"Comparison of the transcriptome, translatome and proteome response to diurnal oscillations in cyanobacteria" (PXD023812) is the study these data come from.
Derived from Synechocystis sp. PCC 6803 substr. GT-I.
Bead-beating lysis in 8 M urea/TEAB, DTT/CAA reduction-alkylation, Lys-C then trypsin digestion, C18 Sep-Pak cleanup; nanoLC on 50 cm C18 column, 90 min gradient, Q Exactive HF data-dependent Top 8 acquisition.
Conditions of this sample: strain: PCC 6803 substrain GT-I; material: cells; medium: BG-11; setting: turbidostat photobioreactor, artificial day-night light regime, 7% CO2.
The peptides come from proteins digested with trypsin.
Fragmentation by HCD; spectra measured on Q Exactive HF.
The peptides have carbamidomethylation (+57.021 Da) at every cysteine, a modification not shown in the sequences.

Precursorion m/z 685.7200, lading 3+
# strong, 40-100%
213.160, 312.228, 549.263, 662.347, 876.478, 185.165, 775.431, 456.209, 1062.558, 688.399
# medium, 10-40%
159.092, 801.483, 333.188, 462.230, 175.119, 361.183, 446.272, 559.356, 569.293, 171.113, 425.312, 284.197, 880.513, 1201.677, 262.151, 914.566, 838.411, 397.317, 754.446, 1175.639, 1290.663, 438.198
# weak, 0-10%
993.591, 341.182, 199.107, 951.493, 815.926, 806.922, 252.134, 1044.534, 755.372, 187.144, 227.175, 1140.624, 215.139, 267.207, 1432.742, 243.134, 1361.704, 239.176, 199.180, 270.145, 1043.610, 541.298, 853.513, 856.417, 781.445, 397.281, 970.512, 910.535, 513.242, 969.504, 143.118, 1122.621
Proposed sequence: LVVIPTAADIWTLLSTGER - 0.99
Modifications: none; Formula: C94H155N23O28; Mass error: -1.5 ppm; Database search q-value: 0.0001; Taxon: Synechocystis sp.; Observed mass: 2054.138 Da; Order taken from the database: L1-V2, P5-T6, G17-E18
Matched peaks:
| m/z | ion |
|---|---|
| 175.119 | y1 |
| 361.183 | y3 |
| 462.230 | y4 |
| 549.263 | y5 |
| 662.347 | y6 |
| 775.431 | y7 |
| 876.478 | y8 |
| 1062.558 | y9 |
| 1175.639 | y10 |
| 1290.663 | y11 |
| 1361.704 | y12 |
| 1432.742 | y13 |
| 815.926 | y15(2+) |
| 213.160 | b2 |
| 312.228 | b3 |
| 425.312 | b4 |
| 880.513 | b9 |
| 993.591 | b10 |
| 806.922 | y15-H2O(2+) |
| 185.165 | a2 |
| 397.317 | a4 |
| 187.144 | int. TL-CO |
| 199.107 | int. PT |
| 199.180 | int. LL-CO |
| 215.139 | int. TL |
| 227.175 | int. LL |
| 252.134 | int. PTA-H2O |
| 270.145 | int. PTA |
| 341.182 | int. PTAA |
| 456.209 | int. PTAAD |
| 569.293 | int. PTAADI |
| 159.092 | imm. W |
Looks chimeric with: VAILGATGAVGTELLELLASR (3+, m/z 685.40): b2 171.113, y2 262.151, b3 284.197, y3 333.188, b4 397.281, y4 446.272, y5 559.356, y6 688.399, b9 754.446, y7 801.483, b10 853.513, b11 910.535, y8 914.566, y9 1043.610, b13 1140.624, y11 1201.677